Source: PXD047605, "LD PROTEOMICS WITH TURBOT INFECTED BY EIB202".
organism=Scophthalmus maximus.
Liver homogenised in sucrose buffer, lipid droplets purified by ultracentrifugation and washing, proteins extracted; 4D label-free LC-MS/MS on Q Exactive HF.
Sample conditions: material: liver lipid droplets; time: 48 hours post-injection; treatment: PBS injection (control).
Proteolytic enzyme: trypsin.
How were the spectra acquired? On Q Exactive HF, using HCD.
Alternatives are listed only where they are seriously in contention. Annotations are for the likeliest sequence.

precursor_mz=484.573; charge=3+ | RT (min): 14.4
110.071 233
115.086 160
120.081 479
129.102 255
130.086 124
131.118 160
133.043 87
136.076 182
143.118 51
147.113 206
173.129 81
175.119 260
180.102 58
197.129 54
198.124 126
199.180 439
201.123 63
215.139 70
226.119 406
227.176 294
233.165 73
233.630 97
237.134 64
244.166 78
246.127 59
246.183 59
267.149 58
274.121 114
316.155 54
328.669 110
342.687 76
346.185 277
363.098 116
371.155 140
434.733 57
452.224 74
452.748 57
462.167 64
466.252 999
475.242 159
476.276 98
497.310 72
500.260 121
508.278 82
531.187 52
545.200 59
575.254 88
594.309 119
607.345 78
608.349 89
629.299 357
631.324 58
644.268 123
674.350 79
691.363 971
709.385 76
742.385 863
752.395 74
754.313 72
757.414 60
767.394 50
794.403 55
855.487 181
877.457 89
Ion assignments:
y1 +R 175.119
y4 +PGH 466.252
y4^2+ 233.630
y5 +Q 594.309
y6 +P 691.363
y6^2+ 346.185
y8 +SV 877.457
b2 +LC[+57.0215] 274.121
b5 +SDV 575.254
b6-H2O 644.268
a2 246.127
C[+57.0215]SD internal 363.098
C[+57.0215]SDV internal 462.167
immonium H 110.071
immonium C(cam) 133.043
Hits:
- LC[+57.0215]SDVSVPQPGHR: 99%
Modified residues: carbamidomethylation on C2; Formula: C60H98N20O20S; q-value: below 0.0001; Observed mass: 1450.697 Da